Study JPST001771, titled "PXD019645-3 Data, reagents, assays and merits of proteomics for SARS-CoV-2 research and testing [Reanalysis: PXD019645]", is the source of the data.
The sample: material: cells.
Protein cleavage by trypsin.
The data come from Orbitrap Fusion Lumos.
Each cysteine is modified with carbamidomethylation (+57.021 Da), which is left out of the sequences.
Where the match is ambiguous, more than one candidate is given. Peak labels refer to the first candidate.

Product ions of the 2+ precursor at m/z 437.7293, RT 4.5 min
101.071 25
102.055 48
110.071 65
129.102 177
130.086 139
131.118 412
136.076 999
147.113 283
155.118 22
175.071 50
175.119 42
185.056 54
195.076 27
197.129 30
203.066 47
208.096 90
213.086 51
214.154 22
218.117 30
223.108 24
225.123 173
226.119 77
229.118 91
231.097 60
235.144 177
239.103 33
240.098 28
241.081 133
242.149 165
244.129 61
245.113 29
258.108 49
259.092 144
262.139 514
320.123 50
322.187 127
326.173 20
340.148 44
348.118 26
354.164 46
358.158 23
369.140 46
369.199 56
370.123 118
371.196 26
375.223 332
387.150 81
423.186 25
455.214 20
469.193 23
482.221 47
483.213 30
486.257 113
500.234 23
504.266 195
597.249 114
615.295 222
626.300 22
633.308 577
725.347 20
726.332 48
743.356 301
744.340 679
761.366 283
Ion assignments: {"y1": 147.11, "y2": 262.14, "y3": 375.22, "y4": 504.27, "y5": 633.31, "y6": 761.37, "b2": 242.15, "b3": 371.20, "b4": 500.23, "y1-18": 129.10, "y1-17": 130.09, "y2-18": 244.13, "y2-17": 245.11, "y4-18": 486.26, "y5-18": 615.30, "y6-18": 743.36, "y6-17": 744.34, "b2-17": 225.12, "b3-17": 354.16, "b4-18": 482.22, "b4-17": 483.21, "a2": 214.15, "int. LD": 229.12, "int. EE-28": 231.10, "int. QE-18": 240.10, "int. EE-18": 241.08, "int. QE": 258.11, "int. EE": 259.09, "int. ELD-18": 340.15, "int. ELD": 358.16, "int. QEE-18": 369.14, "int. QEE": 387.15, "imm. Q": 101.07, "imm. E": 102.06}
Assignment: LQEELDK - 0.80 or LQEEIDK - 0.15
Observed mass: 873.444 Da